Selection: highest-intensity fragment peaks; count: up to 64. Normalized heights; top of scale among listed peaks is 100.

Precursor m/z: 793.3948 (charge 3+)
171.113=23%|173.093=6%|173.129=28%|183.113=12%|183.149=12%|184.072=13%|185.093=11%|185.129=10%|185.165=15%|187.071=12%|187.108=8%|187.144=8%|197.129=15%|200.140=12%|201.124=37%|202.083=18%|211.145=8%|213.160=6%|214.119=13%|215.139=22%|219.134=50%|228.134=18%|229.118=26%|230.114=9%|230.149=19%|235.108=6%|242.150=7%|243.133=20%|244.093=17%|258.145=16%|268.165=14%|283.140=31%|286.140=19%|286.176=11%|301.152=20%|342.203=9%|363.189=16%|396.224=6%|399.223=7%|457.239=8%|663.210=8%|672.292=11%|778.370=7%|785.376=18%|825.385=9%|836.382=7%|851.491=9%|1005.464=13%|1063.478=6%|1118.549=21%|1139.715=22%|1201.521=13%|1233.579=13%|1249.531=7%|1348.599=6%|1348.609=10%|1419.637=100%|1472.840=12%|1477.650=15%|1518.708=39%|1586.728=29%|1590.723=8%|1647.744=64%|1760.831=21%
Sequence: AVC[Carbamidomethyl]GFHLGYLDGEVELVNSVVT
Chance of being right: 99%
PTMs: carbamidomethylation on C3; Theoretical neutral mass: 2377.1624 Da; Intensity explained: 47%; Bonds covered: 11 of 21; Protein: Synaptic vesicle membrane protein VAT-1 homolog (Vat1, Q62465); Residues: 335-356; Protein's organism: Mus musculus; Peptide ends: one end was not made by the enzyme; Stretches of unproven order: A1-V2, C3-H6, G8-Y9, G12-E13, V17-V20, V21-T22
Matched peaks:
1419.637: b13
1647.744: b15
219.134: y2
1518.708: b14
201.124: y2-H2O
283.140: internal VNS-H2O
171.113: b2
1118.549: b10
1760.831: b16
301.152: internal VNS
286.140: internal LDG
785.376: b7
268.165: internal SVV-H2O
1005.464: b9
1233.579: b11
286.176: internal SVV
672.292: b6
342.203: internal VEL

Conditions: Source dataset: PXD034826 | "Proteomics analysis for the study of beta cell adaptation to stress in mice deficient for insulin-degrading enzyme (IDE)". Source species: Mus musculus. Sample conditions: strain: NOD; material: pancreatic islets. The protein sample was treated with trypsin for digestion. The experiment used timsTOF as its mass spectrometer. Note that fragments of known charge are reported as if singly charged.